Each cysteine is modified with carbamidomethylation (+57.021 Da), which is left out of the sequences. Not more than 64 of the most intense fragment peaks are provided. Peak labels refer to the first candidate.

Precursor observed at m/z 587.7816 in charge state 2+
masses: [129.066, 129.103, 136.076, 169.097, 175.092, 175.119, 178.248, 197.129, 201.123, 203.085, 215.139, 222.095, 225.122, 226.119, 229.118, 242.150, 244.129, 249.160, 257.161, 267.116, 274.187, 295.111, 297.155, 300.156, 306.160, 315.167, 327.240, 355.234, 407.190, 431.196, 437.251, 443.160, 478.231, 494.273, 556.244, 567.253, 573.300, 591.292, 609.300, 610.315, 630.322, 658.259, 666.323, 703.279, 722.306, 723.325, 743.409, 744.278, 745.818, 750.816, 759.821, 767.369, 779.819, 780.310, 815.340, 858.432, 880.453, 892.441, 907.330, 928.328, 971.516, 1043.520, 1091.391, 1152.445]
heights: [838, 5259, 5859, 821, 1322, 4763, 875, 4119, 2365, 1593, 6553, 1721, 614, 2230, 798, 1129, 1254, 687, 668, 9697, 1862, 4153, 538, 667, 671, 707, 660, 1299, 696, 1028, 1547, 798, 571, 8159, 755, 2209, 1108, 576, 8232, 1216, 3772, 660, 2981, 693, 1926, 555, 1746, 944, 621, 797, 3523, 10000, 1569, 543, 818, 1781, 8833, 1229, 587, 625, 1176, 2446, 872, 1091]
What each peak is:
  175.119 y1+ +R
  567.253 y4+ +NYD
  666.323 y5+ +V
  767.369 y6+ +T
  880.453 y7+ +I
  1043.520 y8+ +Y
  295.111 b2+ +MY
  267.116 a2+
  297.155 int. TVN-H2O
  315.167 int. TVN
  478.231 int. TVNY
  136.076 Y immonium
Ranking:
#1 MYITVNYDR	0.99
PTMs: none
Monoisotopic mass: 1173.5488 Da
Precursor mass error: -0.2 ppm
Cleavages seen: 6 of 8
Precursor neutral mass: 1173.549 Da
Order not fixed by the main ion series: N6-D8

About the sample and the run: The sample was taken from Moorella thermoacetica ATCC 39073. Experimental condition: strain: ATCC 39073. enzyme=trypsin. MS2 spectra: HCD, acquired on Orbitrap Fusion Lumos.